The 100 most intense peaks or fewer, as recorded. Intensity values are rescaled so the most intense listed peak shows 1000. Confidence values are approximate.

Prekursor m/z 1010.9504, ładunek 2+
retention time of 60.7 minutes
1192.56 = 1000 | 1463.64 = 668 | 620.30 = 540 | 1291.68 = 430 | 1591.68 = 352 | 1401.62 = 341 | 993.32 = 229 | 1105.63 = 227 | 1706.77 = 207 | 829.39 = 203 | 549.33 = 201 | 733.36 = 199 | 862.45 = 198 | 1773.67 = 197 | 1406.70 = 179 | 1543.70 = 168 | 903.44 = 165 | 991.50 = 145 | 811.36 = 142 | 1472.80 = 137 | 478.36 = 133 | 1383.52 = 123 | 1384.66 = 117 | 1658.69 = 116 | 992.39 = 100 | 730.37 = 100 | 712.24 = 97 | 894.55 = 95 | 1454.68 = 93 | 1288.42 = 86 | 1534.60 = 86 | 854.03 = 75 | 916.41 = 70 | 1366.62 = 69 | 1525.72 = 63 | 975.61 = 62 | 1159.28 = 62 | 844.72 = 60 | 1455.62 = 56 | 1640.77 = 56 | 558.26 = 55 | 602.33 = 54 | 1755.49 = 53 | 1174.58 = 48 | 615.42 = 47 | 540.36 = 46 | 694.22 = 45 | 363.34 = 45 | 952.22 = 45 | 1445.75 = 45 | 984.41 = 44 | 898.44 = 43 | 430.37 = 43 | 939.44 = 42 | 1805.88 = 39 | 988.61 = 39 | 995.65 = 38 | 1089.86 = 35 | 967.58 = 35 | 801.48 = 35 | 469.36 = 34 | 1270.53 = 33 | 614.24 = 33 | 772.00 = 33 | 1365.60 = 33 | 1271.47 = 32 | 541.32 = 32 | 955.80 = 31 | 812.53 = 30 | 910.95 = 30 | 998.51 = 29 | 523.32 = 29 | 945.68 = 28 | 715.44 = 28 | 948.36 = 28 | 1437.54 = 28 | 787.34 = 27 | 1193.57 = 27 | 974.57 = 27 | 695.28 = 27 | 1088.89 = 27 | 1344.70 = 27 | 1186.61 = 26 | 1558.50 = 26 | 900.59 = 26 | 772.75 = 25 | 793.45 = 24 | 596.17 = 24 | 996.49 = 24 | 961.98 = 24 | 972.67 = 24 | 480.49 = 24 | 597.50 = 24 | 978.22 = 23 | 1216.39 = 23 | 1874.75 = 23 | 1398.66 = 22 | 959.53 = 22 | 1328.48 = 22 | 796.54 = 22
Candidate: SQVDGAGDVSNEEIAADDTK
Chance of being right: 99%
Close rivals: none found
Mods: none | Explained intensity: 80% | Protein match: Protein SOK2 (SOK2, P53438) | Protein positions: 762-781 | Stretches of unproven order: none
Interpreted peaks:
y11	1192.56
y14	1463.64
y6	620.30
y12	1291.68
y16	1591.68
b14	1401.62
y10	1105.63
y17	1706.77
b9	829.39
y5	549.33
y7	733.36
y8	862.45
b18	1773.67
y13	1406.70
b16	1543.70
y18^2	903.44
y9	991.50
b9-18	811.36
b15	1472.80
y4	478.36
b14-18	1383.52
b17	1658.69
y9 isotope	992.39
b8	730.37
b8-18	712.24
y18-18^2	894.55
b15-18	1454.68
b13	1288.42
y15	1534.60
y17^2	854.03
b10	916.41
b16-18	1525.72
b17-18	1640.77
b6	558.26
y6-18	602.33
y11-18	1174.58
b7	615.42
b6-18	540.36
y3	363.34
y14-18	1445.75
b10-18	898.44
b4	430.37
y18	1805.88
y19^2	967.58
a9	801.48
b5-18	469.36
b13-18	1270.53
b9-18 isotope	812.53
y7-18	715.44
y11 isotope	1193.57
b19	1874.75
y16^2	796.54

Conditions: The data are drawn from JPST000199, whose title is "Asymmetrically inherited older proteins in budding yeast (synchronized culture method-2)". The origin of the sample is Saccharomyces cerevisiae. Experimental condition: run type: fraction series; material: mother cells; time: one synchronized cell cycle from virgin G1 cells; fraction: 1. Proteolytic enzyme: trypsin. MS/MS acquired on LTQ Orbitrap. Fragment masses are of low resolution, good to about 0.5 m/z.